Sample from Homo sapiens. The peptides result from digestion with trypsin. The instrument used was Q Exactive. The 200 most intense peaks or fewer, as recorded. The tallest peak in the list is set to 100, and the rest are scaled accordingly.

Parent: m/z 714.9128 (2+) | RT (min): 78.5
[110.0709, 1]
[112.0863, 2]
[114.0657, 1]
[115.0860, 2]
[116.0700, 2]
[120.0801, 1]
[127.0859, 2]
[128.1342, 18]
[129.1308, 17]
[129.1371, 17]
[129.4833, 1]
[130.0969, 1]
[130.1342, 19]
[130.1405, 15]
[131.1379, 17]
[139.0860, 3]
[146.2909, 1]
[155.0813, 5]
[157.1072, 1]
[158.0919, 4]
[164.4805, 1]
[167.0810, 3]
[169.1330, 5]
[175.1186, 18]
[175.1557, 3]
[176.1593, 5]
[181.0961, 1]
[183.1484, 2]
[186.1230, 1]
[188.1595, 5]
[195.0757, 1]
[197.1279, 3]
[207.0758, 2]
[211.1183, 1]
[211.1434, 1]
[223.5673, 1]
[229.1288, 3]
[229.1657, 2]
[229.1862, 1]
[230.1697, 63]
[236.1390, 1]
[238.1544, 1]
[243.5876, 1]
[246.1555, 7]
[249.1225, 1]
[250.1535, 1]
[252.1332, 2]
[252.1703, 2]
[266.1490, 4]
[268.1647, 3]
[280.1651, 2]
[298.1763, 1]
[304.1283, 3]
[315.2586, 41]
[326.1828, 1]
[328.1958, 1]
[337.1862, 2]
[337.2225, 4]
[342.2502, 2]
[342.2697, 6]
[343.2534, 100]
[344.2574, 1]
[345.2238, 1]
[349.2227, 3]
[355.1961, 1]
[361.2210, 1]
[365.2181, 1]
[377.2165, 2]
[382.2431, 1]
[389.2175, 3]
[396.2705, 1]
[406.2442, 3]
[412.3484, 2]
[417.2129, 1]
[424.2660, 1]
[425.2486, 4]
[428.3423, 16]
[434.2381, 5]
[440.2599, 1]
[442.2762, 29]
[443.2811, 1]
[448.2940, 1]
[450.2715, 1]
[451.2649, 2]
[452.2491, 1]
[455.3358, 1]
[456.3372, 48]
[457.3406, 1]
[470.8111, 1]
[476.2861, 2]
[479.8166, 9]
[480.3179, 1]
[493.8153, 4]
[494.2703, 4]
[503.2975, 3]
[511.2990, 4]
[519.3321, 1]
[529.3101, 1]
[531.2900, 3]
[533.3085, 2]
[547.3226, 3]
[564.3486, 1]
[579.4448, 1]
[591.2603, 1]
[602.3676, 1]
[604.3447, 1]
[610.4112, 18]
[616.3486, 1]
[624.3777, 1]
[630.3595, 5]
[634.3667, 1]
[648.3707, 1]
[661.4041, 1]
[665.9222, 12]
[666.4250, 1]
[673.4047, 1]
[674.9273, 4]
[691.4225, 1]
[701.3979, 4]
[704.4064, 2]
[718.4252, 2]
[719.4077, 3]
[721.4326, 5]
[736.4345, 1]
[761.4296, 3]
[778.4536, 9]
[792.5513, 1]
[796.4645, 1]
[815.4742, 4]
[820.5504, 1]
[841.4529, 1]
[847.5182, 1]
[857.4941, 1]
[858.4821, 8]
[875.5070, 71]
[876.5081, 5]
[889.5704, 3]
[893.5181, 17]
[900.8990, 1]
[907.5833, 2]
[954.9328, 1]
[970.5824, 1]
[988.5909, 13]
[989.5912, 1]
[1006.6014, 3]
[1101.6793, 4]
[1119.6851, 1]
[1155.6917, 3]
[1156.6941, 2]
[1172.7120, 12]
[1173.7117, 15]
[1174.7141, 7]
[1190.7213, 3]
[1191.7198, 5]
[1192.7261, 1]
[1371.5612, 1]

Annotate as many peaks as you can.
y1 +R = 175.1186 | y2 +A = 246.1555 | y3 +V = 345.2238 | y4 +P = 442.2762 | b1 +[+229.1629]-L = 343.2534 | b2 +I = 456.3372 | b4 +PG = 610.4112 | b6 +PL = 820.5504 | y1-18 = 157.1072 | y1-17 = 158.0919 | y2-17 = 229.1288 | y3-17 = 328.1958 | y4-18 = 424.2660 | y4-17 = 425.2486 | y5-98 = 511.2990 | y5-18 = 591.2603 | y6-98 = 624.3777 | y7-98 = 721.4326 | y7-98^2 = 361.2210 | y8-98 = 778.4536 | y9-98 = 875.5070 | y10-98 = 988.5909 | b7-98 = 889.5704 | a1 = 315.2586 | a2 = 428.3423 | a6 = 792.5513 | prec-98^2 = 665.9222 | internal PG-28 = 127.0859 | internal PG = 155.0813 | internal PV-28 = 169.1330 | internal IP-28 = 183.1484 | internal PV = 197.1279 | internal IP = 211.1434 | internal PGP = 252.1332 | internal IPG = 268.1647 | internal IPGP = 365.2181 | imm. R-17 = 112.0863 | intact tag = 230.1697 | tag reporter = 128.1342 | tag reporter = 129.1308 | tag reporter = 129.1371 | tag reporter = 130.1342 | tag reporter = 130.1405 | tag reporter = 131.1379 | b1 13C = 344.2574 | y4 13C = 443.2811 | b2 13C = 457.3406 | prec-98^2 13C = 666.4250 | y9-98 13C = 876.5081 | y10-98 13C = 989.5912

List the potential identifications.
[+229.1629]-LIPGPLS[+79.9663]PVAR
Match probability: 99%

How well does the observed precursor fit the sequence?
A theoretical m/z of 714.9125 puts the error at +0.4 ppm.